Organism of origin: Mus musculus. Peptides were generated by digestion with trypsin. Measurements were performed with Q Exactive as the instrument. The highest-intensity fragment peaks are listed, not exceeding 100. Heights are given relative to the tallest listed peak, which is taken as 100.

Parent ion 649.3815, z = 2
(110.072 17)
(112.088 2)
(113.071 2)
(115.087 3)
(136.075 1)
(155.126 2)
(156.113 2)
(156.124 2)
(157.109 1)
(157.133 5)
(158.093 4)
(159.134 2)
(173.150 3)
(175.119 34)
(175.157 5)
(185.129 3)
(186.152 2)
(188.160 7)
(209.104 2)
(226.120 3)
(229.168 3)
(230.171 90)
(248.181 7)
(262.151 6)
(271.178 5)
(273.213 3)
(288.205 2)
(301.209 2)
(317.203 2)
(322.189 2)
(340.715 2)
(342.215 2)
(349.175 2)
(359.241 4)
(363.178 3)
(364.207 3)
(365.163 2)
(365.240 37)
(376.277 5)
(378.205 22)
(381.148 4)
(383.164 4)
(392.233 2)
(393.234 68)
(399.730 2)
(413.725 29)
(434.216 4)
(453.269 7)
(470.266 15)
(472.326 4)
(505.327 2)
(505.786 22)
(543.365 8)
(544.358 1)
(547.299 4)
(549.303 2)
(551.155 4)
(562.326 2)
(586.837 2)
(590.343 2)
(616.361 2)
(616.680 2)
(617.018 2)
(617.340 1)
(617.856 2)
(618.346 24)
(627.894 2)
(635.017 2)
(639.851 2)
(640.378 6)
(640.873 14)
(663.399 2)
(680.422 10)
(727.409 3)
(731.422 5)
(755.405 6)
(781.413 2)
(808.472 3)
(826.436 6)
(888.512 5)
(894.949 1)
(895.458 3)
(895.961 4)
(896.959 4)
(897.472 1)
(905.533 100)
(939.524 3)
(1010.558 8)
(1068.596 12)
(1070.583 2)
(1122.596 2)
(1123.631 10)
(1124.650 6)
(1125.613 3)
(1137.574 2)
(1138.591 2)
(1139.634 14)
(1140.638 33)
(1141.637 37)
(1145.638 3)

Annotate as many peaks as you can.
mz,ion
175.119,y1
288.205,y2
359.241,y3
472.326,y4
543.365,y5
680.422,y6
340.715,y6++
808.472,y7
905.533,y8
453.269,y8++
393.234,b1
618.346,b3
755.405,b4
378.205,b4++
826.436,b5
413.725,b5++
939.524,b6
470.266,b6++
1010.558,b7
505.786,b7++
562.326,b8++
157.109,y1-H2O
158.093,y1-NH3
271.178,y2-NH3
342.215,y3-NH3
663.399,y6-NH3
888.512,y8-NH3
365.240,a1
590.343,a3
727.409,a4
640.378,precursor-H2O++
640.873,precursor-NH3++
157.133,internal-AL-CO
185.129,internal-AL
209.104,internal-HA
226.120,internal-PQ
322.189,internal-HAL
363.178,internal-PQH
434.216,internal-PQHA
547.299,internal-PQHAL
110.072,H immonium
112.088,R-NH3 immonium
136.075,Y immonium
230.171,tag ion

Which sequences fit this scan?
(+229.16)-YPQHALALR
Posterior probability: 0.99

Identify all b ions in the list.
b1, b3, b4, b5, b6, b7 and b8.

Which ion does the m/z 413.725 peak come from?
The peak at m/z 413.725 is b5++: the first 5 residues (YPQHA), charge 2+.

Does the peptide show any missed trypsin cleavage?
None present.

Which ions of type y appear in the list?
y1, y2, y3, y4, y5, y6, y7 and y8.